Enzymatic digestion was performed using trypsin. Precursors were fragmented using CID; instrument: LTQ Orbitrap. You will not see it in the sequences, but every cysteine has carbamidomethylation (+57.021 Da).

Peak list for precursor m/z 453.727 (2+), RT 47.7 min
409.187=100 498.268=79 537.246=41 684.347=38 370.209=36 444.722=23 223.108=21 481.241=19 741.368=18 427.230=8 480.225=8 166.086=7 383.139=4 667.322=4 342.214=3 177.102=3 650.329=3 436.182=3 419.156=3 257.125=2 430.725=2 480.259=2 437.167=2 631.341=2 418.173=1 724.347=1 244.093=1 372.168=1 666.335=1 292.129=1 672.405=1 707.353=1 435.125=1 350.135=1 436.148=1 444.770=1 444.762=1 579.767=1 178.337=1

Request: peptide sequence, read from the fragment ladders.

The precursor ion at m/z 453.727 carries charge 2+, so its neutral mass is 905.439 Da.

y series from the C-terminal end, starting value H2O + H+ (19.018):
y1 166.086: +147.068 = F
y2 223.108: +57.022 = G
y3 409.187: +186.079 = W
y4 480.225: +71.038 = A
y5 537.246: +57.021 = G
y6 650.329: +113.083 = L/I
y7 707.353: +57.024 = G
From the last y ion to the whole peptide (MH+): 199.09 = tentatively A + Q, order unknown

Here is the b series, read from the N-terminus and starting from a proton (1.007):
b(n) 257.125: +256.118 = a mass that would fit Q + Q
b(n) 370.209: +113.084 = L/I
b(n) 427.230: +57.021 = G
b(n) 498.268: +71.038 = A
b(n) 684.347: +186.079 = W
b(n) 741.368: +57.021 = G
From the final b ion to the whole peptide (MH+ minus water): 147.07 = F

Sequence with mass gaps: (199.09 Da)GLGAWGF. Each L may be isoleucine.

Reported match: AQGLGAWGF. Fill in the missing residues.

AQ weighs 199.096, for the gap of 199.09.
Whole peptide: calculated 905.440 Da, measured 905.439.

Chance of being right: 0.98
Labelled peaks: 166.09 y1, 223.11 y2, 409.19 y3, 480.23 y4, 537.25 y5, 650.33 y6, 707.35 y7, 257.13 b3, 370.21 b4, 427.23 b5, 498.27 b6, 684.35 b7, 741.37 b8, 480.26 b6-H2O, 481.24 b6-NH3, 666.34 b7-H2O, 667.32 b7-NH3, 724.35 b8-NH3, 342.21 a4, 444.72 precursor-H2O²⁺, 372.17 internal GAWG